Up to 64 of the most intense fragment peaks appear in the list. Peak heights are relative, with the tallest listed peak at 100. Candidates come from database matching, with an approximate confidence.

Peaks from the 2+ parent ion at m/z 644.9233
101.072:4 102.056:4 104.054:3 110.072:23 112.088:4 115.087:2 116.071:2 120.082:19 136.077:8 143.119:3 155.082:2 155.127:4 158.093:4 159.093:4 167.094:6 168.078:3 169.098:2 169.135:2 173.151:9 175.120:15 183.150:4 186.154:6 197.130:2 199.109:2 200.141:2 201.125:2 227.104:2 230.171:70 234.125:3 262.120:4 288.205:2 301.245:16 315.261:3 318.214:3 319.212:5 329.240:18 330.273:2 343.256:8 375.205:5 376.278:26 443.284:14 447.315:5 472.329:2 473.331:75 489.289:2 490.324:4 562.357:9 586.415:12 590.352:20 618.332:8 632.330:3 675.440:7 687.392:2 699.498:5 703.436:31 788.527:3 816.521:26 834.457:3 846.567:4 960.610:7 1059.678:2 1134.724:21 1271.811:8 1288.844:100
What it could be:
#1 (tmt)-VNFLLPK(tmt) | 99%
Modified residues: a TMT 6/10/11-plex tag on the N-terminus and a TMT 6/10/11-plex tag on K7; Monoisotopic mass: 1287.8320 Da; Matched intensity: 70%; Cleavages seen: 6 of 6; Measured neutral mass: 1287.832 Da; Residues the ladder does not order: none
What each peak is: 120.082 is imm(F); 230.171 is whole tag; 234.125 is NF-CO internal; 262.120 is NF internal; 301.245 is a1; 329.240 is b1; 375.205 is NFL internal; 376.278 is y1; 443.284 is b2; 473.331 is y2; 562.357 is a3; 586.415 is y3; 590.352 is b3; 675.440 is a4; 699.498 is y4; 703.436 is b4; 788.527 is a5; 816.521 is b5; 846.567 is y5; 960.610 is y6; 1288.844 is parent

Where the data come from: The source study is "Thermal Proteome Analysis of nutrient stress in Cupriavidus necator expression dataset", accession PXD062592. The sample analysed here came from Cupriavidus necator H16. Conditions of this sample: strain: H16; material: cells. Digestion protease: trypsin. Data acquired on Q Exactive. The software merged each recognised isotope cluster into one peak at charge 1.